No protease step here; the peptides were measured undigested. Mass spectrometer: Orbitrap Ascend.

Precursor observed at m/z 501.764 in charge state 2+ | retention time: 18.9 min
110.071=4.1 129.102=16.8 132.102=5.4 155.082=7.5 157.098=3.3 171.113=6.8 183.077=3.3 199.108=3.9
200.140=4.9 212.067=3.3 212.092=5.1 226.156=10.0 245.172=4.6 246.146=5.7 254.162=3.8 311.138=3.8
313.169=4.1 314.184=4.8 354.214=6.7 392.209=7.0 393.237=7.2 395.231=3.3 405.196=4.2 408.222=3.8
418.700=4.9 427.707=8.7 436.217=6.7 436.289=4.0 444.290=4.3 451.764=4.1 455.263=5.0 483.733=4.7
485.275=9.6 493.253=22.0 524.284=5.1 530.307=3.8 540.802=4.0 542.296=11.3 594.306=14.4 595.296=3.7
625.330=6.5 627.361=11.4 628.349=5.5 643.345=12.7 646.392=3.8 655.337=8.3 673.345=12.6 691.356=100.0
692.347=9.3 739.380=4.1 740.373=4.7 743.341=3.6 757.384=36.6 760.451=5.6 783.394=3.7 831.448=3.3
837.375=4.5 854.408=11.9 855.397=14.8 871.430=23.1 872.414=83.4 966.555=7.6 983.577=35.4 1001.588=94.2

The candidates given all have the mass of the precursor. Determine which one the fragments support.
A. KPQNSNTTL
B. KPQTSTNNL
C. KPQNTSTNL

B (KPQTSTNNL).

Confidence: 99%
Ions assigned:
* 132.10 = y1
* 226.16 = b2
* 246.15 = y2
* 313.17 = b6-H2O^2+
* 354.21 = b3
* 427.71 = b8-NH3^2+
* 436.22 = b8^2+
* 455.26 = b4
* 493.25 = parent-NH3^2+
* 524.28 = b5-H2O
* 542.30 = b5
* 625.33 = b6-H2O
* 643.35 = b6
* 739.38 = b7-H2O
* 757.38 = b7
* 854.41 = b8-NH3
* 871.43 = b8